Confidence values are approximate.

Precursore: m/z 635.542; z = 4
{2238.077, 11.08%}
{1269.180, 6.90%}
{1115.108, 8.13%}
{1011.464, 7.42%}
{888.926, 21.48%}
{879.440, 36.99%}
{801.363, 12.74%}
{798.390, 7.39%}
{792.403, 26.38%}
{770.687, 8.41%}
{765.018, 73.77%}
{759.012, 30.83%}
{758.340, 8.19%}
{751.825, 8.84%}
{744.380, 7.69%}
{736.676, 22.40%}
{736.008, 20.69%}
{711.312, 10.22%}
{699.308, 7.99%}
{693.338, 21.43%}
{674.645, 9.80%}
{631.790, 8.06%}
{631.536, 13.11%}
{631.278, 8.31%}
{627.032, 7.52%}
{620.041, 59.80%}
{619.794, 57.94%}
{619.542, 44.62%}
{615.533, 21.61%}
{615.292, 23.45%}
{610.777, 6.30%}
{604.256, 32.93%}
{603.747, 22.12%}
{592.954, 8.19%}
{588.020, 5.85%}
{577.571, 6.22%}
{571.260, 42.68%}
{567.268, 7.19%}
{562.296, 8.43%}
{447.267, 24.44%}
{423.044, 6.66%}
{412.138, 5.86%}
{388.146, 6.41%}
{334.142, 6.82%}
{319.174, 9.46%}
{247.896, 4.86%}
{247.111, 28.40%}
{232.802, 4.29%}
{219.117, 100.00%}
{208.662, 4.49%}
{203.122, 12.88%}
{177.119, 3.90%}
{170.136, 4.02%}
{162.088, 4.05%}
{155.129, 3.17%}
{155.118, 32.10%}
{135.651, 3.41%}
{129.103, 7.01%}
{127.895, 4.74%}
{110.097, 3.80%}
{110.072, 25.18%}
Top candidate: M[Oxidation]VSGQDESSDKEITHSVMDSGRK, probability 90%
Chemical formula: C100H167N31O42S2
Calculated monoisotopic mass: 2538.1326 Da
Explained intensity: 56%
Source protein: Protein DDI1 homolog 1 (DDI1, Q8WTU0)
Protein positions: 372-394
Neutral mass: 2538.139 Da
Assignments:
mz,ion
110.07,imm H
129.10,y1-H2O
219.12,a2
247.11,b2
334.14,b3
388.15,internal-SGQD
447.27,y4
562.30,y5
592.95,y16 3+
619.54,precursor-CH4SO 4+
619.79,precursor-CH4SO 4+ isotope
620.04,precursor-CH4SO 4+ 2nd isotope
631.28,precursor-NH3 4+
693.34,y6
736.01,y20 3+
744.38,y13 2+
765.02,y21 3+
792.40,y7
879.44,y8
888.93,y16 2+

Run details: Organism of origin: Homo sapiens. Cleaved with trypsin. Fragmentation by HCD.